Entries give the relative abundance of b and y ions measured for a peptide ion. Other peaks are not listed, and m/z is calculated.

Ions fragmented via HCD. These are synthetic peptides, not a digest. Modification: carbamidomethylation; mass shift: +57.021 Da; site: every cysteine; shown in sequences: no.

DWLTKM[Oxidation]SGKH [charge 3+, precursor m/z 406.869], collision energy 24
> [156.077,25] [y1]
> [288.134,2] [y5²⁺]
> [302.114,27] [b2]
> [341.193,1] [y3]
> [352.181,8] [y6²⁺]
> [402.705,37] [y7²⁺]
> [415.198,2] [b3]
> [428.225,4] [y4]
> [459.247,100] [y8²⁺]
> [552.287,3] [y9²⁺]
> [575.261,5] [y5]
> [703.356,3] [y6]
> [804.403,1] [y7]

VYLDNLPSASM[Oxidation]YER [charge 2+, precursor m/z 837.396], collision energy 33
> [175.119,8] [y1]
> [263.139,37] [b2]
> [304.162,2] [y2]
> [376.223,4] [b3]
> [467.225,3] [y3]
> [478.711,6] [y8²⁺]
> [491.250,5] [b4]
> [605.293,6] [b5]
> [701.292,4] [y5]
> [718.377,7] [b6]
> [772.329,3] [y6]
> [859.361,6] [y7]
> [956.414,100] [y8]
> [1069.498,6] [y9]
> [1183.541,6] [y10]
> [1298.568,7] [y11]
> [1411.652,4] [y12]

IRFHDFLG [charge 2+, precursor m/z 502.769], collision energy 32
> [189.123,7] [y2]
> [270.192,3] [b2]
> [277.664,6] [b4²⁺]
> [335.177,100] [b5²⁺]
> [408.711,35] [b6²⁺]
> [417.261,1] [b3]
> [465.253,5] [b7²⁺]
> [554.320,8] [b4]
> [669.347,49] [b5]
> [816.415,21] [b6]